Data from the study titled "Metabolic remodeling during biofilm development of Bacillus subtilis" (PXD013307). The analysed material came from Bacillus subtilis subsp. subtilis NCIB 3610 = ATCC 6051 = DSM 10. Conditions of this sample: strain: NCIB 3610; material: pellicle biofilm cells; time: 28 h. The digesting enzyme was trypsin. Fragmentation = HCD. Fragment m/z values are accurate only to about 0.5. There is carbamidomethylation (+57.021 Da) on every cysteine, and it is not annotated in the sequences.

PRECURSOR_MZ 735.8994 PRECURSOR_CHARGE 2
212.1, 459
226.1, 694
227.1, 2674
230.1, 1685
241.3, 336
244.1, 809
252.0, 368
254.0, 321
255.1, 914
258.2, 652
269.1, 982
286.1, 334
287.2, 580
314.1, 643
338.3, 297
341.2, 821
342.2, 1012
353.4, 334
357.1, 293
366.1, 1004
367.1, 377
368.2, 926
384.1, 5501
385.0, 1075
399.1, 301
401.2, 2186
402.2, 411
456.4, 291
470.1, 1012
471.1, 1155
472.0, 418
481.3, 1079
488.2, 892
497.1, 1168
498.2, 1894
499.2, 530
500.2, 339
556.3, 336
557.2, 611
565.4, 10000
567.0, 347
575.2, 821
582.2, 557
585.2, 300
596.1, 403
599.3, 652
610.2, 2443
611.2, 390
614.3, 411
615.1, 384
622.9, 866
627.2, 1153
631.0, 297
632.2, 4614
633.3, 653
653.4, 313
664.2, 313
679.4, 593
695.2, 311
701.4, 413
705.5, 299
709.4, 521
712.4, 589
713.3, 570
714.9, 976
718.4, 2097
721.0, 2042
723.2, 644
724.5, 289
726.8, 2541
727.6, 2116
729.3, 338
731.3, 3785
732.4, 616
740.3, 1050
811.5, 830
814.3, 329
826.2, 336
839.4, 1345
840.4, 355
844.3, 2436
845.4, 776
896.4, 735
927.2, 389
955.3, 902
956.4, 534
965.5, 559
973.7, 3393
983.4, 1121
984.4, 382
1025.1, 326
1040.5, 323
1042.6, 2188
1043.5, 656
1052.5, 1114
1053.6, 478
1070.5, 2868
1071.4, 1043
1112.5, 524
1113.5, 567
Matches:
- LLDREIVGSSPER [0.99]
Modified residues: none
Calculated mass: 1469.7838 Da
Error: +0.3 ppm
Intensity explained: 63%
Source protein: Anthranilate synthase component 1 (trpE, P03963)
Position in protein: 288-300
Organism: Bacillus subtilis
Measured neutral mass: 1469.784 Da
Order taken from the database: P11-R13
What each peak is:
- b2, 227.1
- y2-H2O, 286.1
- a3, 314.1
- b3, 342.2
- y7++, 366.1
- y3-NH3, 384.1
- y3-NH3 isotope, 385.0
- y3, 401.2
- y3 isotope, 402.2
- y4-H2O or a4, 470.1
- y4-NH3, 471.1
- y4-NH3 isotope, 472.0
- b4-NH3, 481.3
- y4, 488.2
- b4, 498.2
- b4 isotope, 499.2
- y5-H2O, 557.2
- y10++, 565.4
- y5, 575.2
- a5, 599.3
- b5-NH3, 610.2
- b5-NH3 isotope, 611.2
- y11++, 622.9
- b5, 627.2
- y6, 632.2
- y6 isotope, 633.3
- b6-NH3, 723.2
- prec-H2O++, 726.8
- y7, 731.3
- y7 isotope, 732.4
- b6, 740.3
- b7, 839.4
- b7 isotope, 840.4
- y8, 844.3
- y8 isotope, 845.4
- b8, 896.4
- b9-H2O, 965.5
- b9, 983.4
- b9 isotope, 984.4
- b10-H2O, 1052.5
- b10, 1070.5
- b10 isotope, 1071.4
- y10-NH3, 1112.5